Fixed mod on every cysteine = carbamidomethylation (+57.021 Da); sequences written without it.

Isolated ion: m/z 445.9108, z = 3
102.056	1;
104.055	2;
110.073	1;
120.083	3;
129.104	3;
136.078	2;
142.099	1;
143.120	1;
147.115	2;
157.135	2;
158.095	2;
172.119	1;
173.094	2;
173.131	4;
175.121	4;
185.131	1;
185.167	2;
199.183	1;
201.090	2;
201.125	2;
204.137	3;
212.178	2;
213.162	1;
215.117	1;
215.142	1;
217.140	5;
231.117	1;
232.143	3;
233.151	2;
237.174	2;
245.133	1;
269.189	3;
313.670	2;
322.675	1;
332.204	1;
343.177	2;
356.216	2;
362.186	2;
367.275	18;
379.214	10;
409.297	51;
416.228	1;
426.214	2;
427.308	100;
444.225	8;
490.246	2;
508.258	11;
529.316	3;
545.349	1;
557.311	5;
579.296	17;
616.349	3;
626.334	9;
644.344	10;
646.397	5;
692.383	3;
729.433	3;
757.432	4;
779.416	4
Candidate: RGETLSLAEFGR
Est. probability: 0.99
Chemical formula: C57H94N18O19
Monoisotopic mass: 1334.6943 Da
Mass error: +12.2 ppm
Explained intensity: 34%
Source protein: Ribosomal RNA small subunit methyltransferase A (rsmA, A0AAW9JXE1)
Species: Carnobacterium maltaromaticum
Neutral mass: 1334.711 Da
Peaks accounted for: 175.121 y1, 232.143 y2, 379.214 y3, 508.258 y4, 579.296 y5, 692.383 y6, 779.416 y7, 343.177 b3, 444.225 b4, 557.311 b5, 644.344 b6, 322.675 b6^2+, 757.432 b7, 158.095 y1-NH3, 215.117 y2-NH3, 362.186 y3-NH3, 490.246 y4-H2O, 426.214 b4-H2O, 626.334 b6-H2O, 313.670 b6-H2O^2+, 416.228 a4, 529.316 a5, 616.349 a6, 729.433 a7, 102.056 imm E, 120.083 imm F

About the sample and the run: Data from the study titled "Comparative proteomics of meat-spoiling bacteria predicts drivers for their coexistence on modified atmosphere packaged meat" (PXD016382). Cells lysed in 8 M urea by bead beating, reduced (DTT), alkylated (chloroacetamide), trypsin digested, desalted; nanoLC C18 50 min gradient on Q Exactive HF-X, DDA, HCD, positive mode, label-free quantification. The protease used was trypsin. Instrument: Q Exactive HF-X, HCD.